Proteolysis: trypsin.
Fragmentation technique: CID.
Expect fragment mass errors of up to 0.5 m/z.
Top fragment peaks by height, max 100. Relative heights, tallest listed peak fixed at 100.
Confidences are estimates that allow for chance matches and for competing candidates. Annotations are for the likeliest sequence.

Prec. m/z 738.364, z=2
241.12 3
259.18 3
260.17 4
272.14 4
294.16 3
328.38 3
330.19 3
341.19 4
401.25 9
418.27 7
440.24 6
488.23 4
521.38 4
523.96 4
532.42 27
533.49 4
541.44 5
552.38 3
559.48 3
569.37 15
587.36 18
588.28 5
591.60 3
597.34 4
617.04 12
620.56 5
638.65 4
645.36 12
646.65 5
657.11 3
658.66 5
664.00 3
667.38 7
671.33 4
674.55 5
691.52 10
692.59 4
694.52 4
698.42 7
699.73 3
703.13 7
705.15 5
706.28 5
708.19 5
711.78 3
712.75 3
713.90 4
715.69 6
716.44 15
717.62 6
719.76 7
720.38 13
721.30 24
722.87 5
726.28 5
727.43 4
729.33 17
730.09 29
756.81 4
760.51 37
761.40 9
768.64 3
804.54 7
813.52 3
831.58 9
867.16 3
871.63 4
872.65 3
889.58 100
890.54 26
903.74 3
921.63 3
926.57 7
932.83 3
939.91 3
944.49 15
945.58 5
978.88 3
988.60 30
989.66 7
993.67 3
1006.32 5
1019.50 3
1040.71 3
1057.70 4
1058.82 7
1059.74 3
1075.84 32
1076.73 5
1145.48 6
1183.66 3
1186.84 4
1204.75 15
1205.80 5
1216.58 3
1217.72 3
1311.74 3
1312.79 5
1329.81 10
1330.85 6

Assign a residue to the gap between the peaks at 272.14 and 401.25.
Gap 129.11: glutamate (E), residue mass 129.04.

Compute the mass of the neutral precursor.
1474.713 Da, i.e. (m/z − 1.00728) × 2.

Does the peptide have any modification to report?
The answer is no.

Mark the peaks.
889.58 = y8, 760.51 = y7, 1075.84 = y10, 988.60 = y9, 532.42 = y5, 890.54 = y8 isotope, 587.36 = b6, 729.33 = parent-18^2+, 1204.75 = y11, 944.49 = b9, 569.37 = b6-18, 716.44 = b7, 645.36 = y6, 1329.81 = b13, 831.58 = b8, 401.25 = b4, 761.40 = y7 isotope, 698.42 = b7-18, 418.27 = y4, 989.66 = y9 isotope, 926.57 = b9-18, 717.62 = b7 isotope, 1330.85 = b13 isotope, 945.58 = b9 isotope, 1312.79 = b13-17, 1076.73 = y10 isotope, 1205.80 = y11 isotope, 588.28 = b6 isotope, 272.14 = b3, 488.23 = b5, 533.49 = y5 isotope, 871.63 = y8-18, 1057.70 = y10-18, 1216.58 = b12, 1311.74 = b13-18, 813.52 = b8-18, 1217.72 = b12 isotope

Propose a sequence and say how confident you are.
AAEESVEDINSALK - very strong

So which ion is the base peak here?
The peak at m/z 889.58 belongs to y8, i.e. the last 8 residues (EDINSALK), charge 1+.